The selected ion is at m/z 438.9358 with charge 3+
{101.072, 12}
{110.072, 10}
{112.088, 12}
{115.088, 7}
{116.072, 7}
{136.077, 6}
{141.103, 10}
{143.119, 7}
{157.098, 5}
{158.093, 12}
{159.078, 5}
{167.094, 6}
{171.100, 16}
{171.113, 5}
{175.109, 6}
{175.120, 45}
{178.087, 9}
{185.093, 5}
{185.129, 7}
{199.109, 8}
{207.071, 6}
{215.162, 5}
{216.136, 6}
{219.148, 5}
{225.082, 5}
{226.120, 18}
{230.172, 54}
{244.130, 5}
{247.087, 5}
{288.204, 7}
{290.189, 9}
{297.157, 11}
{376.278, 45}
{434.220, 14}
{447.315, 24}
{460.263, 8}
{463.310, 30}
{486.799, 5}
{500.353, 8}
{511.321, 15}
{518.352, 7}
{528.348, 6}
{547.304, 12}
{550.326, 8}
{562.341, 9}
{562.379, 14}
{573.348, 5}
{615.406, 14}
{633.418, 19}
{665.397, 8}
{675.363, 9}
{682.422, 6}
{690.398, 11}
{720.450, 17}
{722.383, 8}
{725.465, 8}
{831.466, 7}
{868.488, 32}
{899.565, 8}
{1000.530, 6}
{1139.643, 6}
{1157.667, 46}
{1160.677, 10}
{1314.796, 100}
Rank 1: (tmt)-RAAPGADAK(tmt) (confidence 99%)
Elemental formula: C51[13C]8H101N15[15N]2O16 | Theoretical neutral mass: 1313.7821 Da | Precursor mass error: +2.6 ppm | Matched intensity: 38% | Cleavages seen: 6 of 8 | Protein: Small ribosomal subunit protein uS3 (rpsC, Q0K625) | Position in protein: 254-262 | Taxon: Cupriavidus necator | Residues the ladder does not order: R1-A3
Fragment annotation:
Imm-R-NH3: 112.09
tag ion: 230.17
y1: 376.28
y2: 447.32
a3: 500.35
b3-NH3: 511.32
b3: 528.35
y3: 562.34
b5-NH3: 665.40
b5: 682.42
y5: 690.40
b7: 868.49
precursor: 1314.80

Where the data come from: Biological source: Cupriavidus necator H16. Recorded for this sample: strain: H16; material: cells. Protease: trypsin. The measurements were made on Q Exactive. Note that fragments of known charge are reported as if singly charged.